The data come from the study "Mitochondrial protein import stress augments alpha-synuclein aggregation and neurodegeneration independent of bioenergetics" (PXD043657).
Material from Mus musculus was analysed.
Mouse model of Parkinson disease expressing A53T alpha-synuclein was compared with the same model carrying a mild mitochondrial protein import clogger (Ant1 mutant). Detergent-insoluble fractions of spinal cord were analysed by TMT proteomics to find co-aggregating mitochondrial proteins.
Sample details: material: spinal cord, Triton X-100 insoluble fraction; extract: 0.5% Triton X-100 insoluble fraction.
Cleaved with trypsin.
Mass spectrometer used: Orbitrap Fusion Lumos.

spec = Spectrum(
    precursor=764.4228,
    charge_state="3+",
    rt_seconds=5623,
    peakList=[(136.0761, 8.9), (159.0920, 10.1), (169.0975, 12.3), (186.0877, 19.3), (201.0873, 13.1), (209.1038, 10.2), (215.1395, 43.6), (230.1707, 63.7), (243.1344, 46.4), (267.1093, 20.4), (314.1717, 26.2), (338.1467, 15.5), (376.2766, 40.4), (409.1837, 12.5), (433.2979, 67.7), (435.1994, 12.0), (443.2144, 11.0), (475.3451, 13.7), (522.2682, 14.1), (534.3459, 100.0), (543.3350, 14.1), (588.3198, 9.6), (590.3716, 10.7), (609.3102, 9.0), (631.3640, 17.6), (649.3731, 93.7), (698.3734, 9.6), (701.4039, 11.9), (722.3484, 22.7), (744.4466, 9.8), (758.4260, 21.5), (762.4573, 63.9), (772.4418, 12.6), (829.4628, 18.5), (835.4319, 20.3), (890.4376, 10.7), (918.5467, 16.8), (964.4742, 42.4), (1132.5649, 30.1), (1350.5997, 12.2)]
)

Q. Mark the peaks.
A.
  376.2766 y1 +K(tmt)
  433.2979 y2 +G
  534.3459 y3 +T
  649.3731 y4 +D
  762.4573 y5 +L
  918.5467 y7 +GV
  243.1344 b2 +LE
  314.1717 b3 +A
  443.2144 b4 +E
  698.3734 b7 +LAA
  835.4319 b8 +H
  964.4742 b9 +E
  1132.5649 b11 +PA
  631.3640 y4-H2O
  744.4466 y5-H2O
  215.1395 a2
  169.0975 internal PA
  186.0877 internal QG
  201.0873 internal EA
  209.1038 internal AH
  267.1093 internal HE
  338.1467 internal AHE
  409.1837 internal AAHE
  435.1994 internal AHEP
  230.1707 intact tag

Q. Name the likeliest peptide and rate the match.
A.
* LEAELAAHEPAIQGVLDTGK(tmt), 99%

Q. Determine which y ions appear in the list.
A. y1, y2, y3, y4, y5 and y7.

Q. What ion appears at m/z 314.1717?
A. At m/z 314.1717 the ion is b3, which denotes the first 3 residues (LEA), charge 1+.

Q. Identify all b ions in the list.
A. b2, b3, b4, b7, b8, b9 and b11.